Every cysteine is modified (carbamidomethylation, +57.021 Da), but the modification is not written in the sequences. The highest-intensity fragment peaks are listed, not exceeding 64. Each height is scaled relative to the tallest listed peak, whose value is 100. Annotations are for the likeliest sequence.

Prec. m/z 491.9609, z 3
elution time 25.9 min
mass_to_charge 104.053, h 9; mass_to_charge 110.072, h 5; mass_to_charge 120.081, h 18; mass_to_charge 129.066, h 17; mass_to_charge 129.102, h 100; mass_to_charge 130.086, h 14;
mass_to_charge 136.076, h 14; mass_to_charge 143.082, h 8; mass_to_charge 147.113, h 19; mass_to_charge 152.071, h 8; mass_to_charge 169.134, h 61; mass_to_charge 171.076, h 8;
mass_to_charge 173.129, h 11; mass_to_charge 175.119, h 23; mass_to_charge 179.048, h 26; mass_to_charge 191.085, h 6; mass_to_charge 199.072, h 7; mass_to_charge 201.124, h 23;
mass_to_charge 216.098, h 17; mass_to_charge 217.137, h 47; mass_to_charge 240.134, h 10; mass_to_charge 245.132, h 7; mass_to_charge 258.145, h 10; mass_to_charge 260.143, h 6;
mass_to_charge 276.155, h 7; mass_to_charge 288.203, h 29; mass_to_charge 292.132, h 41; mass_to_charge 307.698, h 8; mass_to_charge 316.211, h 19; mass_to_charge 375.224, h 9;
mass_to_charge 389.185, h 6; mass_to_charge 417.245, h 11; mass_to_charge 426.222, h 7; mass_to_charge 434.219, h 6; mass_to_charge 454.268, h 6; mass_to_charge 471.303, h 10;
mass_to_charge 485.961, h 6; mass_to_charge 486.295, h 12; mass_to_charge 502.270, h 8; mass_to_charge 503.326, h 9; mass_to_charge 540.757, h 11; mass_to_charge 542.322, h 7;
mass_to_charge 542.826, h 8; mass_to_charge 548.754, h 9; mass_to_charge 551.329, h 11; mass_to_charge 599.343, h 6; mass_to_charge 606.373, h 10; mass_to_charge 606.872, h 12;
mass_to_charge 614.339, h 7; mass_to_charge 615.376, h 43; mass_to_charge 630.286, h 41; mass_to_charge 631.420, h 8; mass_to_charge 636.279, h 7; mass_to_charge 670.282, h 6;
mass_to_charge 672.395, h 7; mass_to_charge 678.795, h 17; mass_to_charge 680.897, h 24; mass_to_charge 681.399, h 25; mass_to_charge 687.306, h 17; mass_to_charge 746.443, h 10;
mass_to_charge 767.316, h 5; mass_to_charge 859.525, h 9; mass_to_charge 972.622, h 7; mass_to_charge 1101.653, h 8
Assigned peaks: y1 +K = 147.113 | y2 +E = 276.155 | y3 +V = 375.224 | y5 +KK = 631.420 | y5^2 = 316.211 | y6 +D = 746.443 | y7 +L = 859.525 | y9 +EI = 1101.653 | y9^2 = 551.329 | y10^2 +K = 615.376 | y11^2 +M = 680.897 | y11^3 = 454.268 | b2 +LM = 245.132 | b4 +KE = 502.270 | y1-H2O = 129.102 | y1-NH3 = 130.086 | y2-H2O = 258.145 | y5-NH3^2 = 307.698 | y9-H2O^2 = 542.322 | y10-H2O^2 = 606.373 | a2 = 217.137 | prec-H2O^3 = 485.961 | int. MKE = 389.185 | M immonium = 104.053 | y9-H2O^2+i = 542.826 | y10-H2O^2+i = 606.872 | y11^2+i = 681.399
Proposed sequence: LMKEILDKKVEK
Assignment confidence: 0.99
Other candidates: none in contention
Modifications: none
Elemental formula: C66H120N16O19S
Mass error: -1.9 ppm
Share of listed intensity explained: 46%
Residues the ladder does not order: none

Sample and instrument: The sample was taken from Homo sapiens. Proteolysis: trypsin. The data were collected using HCD fragmentation.